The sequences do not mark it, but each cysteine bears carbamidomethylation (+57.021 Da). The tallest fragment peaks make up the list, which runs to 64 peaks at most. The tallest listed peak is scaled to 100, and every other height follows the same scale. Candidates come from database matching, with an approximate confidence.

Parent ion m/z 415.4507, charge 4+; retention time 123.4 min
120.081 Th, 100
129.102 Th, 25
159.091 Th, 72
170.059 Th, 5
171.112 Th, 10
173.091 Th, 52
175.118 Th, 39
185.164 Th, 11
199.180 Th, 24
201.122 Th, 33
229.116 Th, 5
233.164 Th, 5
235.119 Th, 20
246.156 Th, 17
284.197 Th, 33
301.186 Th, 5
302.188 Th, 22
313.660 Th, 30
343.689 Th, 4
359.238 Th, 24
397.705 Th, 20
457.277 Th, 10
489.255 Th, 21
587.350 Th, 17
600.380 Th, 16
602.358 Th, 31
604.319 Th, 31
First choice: HPSEDLWPAHGWAR 0.90
Calculated mass: 1657.7750 Da
Precursor error: -0.8 ppm
Matched intensity: 32%
Cleavages seen: 6 of 13
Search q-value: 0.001
Protein match: Putative glucose-6-phosphate 1-epimerase (yeaD, Q88P33)
Protein positions: 86-99
Observed mass: 1657.774 Da
Order not shown by the fragments: H1-P2, S3-W7, P8-A9, G11-W12
Annotated peaks: W immonium at 159.091, y1 at 175.118, y5++ at 313.660, y4 at 489.255, b2 at 235.119, y7++ at 397.705, y2 at 246.156

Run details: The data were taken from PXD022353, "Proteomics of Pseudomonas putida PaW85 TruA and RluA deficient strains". The biological material was derived from Pseudomonas putida KT2440. Conditions of this sample: strain: PaW85 (KT2440 isogenic); material: whole cells; genotype: rluA deletion; medium: M9 glucose + casamino acids; time: mid-log phase. Cleavage enzyme: trypsin. Instrument | LTQ Orbitrap XL.